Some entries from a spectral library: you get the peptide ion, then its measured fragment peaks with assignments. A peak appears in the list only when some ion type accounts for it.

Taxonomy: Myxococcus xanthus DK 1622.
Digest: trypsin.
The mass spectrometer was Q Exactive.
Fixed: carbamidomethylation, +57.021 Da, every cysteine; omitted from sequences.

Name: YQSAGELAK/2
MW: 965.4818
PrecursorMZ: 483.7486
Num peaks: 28
84.045 3 imm(E-H2O)
84.081 4 imm(K-NH3)
86.097 11 imm(L/I)
101.071 2 imm(Q)
102.055 2 imm(E)
129.066 1 int. AG
129.102 6 y1-H2O
130.086 2 y1-NH3
136.076 100 imm(Y)
147.113 8 y1
159.077 2 int. SA
187.072 4 int. GE
216.098 2 int. QS
218.150 8 y2
264.135 2 a2
275.102 8 b2-NH3
292.129 9 b2
300.154 3 int. GEL
331.234 6 y3
345.141 6 int. SAGE
371.192 2 int. AGEL
379.161 1 b3
393.210 5 y8-H2O++
517.299 5 y5
588.333 5 y6
675.367 29 y7
786.401 8 y8-NH3
803.427 2 y8
How sure: confident

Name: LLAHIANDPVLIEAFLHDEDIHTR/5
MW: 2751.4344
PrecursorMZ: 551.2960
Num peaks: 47
197.128 31 int. PV
199.181 100 a2
207.117 6 y3++
209.103 5 int. AH
213.159 6 int. VL
215.139 16 int. IE-CO
227.175 31 b2
243.134 17 int. IE
251.151 11 int. HI
263.658 16 y4++
276.166 13 y2
310.212 12 int. PVL
314.171 11 int. IEA
322.188 19 int. LAH
348.155 12 int. EAF
407.276 6 a4
413.223 20 y3
416.222 6 b8-NH3++
424.734 26 b8++
435.274 18 b4
461.240 13 int. IEAF
473.262 10 b9++
497.163 5 int. HDED
511.735 50 y8++
520.362 4 a5
526.312 28 y4
548.354 24 b5
568.281 12 y9++
570.292 12 y14+++
619.392 13 b6
641.339 12 y5
641.813 13 y10++
677.331 40 y11++
732.847 31 y12-H2O++
741.852 92 y12++
770.380 16 y6
798.391 33 y13++
830.449 10 b8-H2O
831.439 12 b8-NH3
848.462 79 b8
854.940 28 y14++
885.404 43 y7
904.467 4 y15++
945.516 12 b9
1022.465 49 y8
1044.579 14 b10
1135.552 12 y9
How sure: confident

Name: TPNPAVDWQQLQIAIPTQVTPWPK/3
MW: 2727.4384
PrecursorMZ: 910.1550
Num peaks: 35
199.108 7 b2
214.155 6 int. QL-CO
226.155 5 y2-H2O
242.150 20 int. QL
244.166 24 y2
257.126 5 int. QQ
284.139 6 int. PW
309.155 5 int. PNP
313.187 8 int. QIA
327.167 7 int. PTQ
370.208 11 int. QQL
426.233 5 int. PTQV
430.172 5 int. DWQ
481.241 11 b5
527.293 48 y4
558.229 6 int. DWQQ
569.268 25 int. PAVDW
580.310 37 b6
628.346 12 y5
695.336 20 b7
727.413 6 y6
855.470 4 y7
881.416 13 b8
956.516 6 y8
1009.470 16 b9
1035.559 5 y9-H2O
1053.573 100 y9
1120.510 5 b10-NH3
1137.533 28 b10
1166.655 17 y10
1233.598 5 b11-NH3
1237.695 25 y11
1250.619 10 b11
1350.780 10 y12
1378.677 8 b12
How sure: probable
Close rivals: PTNPAVDWQQLQIAIPTQVTPWPK (unlikely)

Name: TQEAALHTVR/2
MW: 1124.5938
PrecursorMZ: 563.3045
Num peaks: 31
84.045 21 imm(E-H2O)
86.097 18 imm(L/I)
101.071 39 imm(Q)
102.056 3 imm(E)
110.072 36 imm(H)
112.088 4 imm(R-NH3)
175.119 40 y1
202.118 9 a2
212.102 8 b2-H2O
213.086 8 b2-NH3
230.114 97 b2
258.108 4 int. QE
274.188 9 y2
342.130 3 b3-NH3
348.709 3 y6++
359.155 25 b3
375.234 18 y3
384.231 3 y7++
430.193 3 b4
439.745 8 y8-H2O++
495.265 3 y4-NH3
503.777 11 y9-H2O++
504.268 16 y9-NH3++
512.295 36 y4
554.303 4 p-H2O++
625.380 34 y5
696.415 37 y6
767.452 59 y7
878.480 4 y8-H2O
896.495 100 y8
1007.529 3 y9-NH3
How sure: confident

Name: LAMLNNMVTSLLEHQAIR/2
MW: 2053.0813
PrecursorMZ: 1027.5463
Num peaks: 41
157.134 6 a2
175.119 26 y1
185.129 24 b2
203.085 4 int. AM
228.134 4 int. LN
229.095 5 int. NN
271.174 3 y2-NH3
288.203 6 y2
316.168 43 b3
342.180 4 int. LNN
359.176 10 int. MLN
359.240 6 y3
360.135 7 int. NNM
429.254 5 b4
473.216 7 int. MLNN
487.296 21 y4
543.298 5 b5
624.358 39 y5
640.318 24 b6-NH3
657.337 6 b6
753.401 37 y6
771.353 5 b7-NH3
788.381 6 b7
813.421 12 y14++
866.486 34 y7
869.966 5 y15++
935.493 12 y16++
979.571 20 y8
1018.543 4 p-H2O++
1019.038 13 p-NH3++
1066.601 42 y9
1149.621 5 y10-H2O
1167.649 100 y10
1249.685 4 y11-NH3
1266.713 73 y11
1397.745 30 y12
1494.765 5 y13-NH3
1511.792 29 y13
1608.840 5 y14-NH3
1625.859 31 y14
1738.918 4 y15
How sure: confident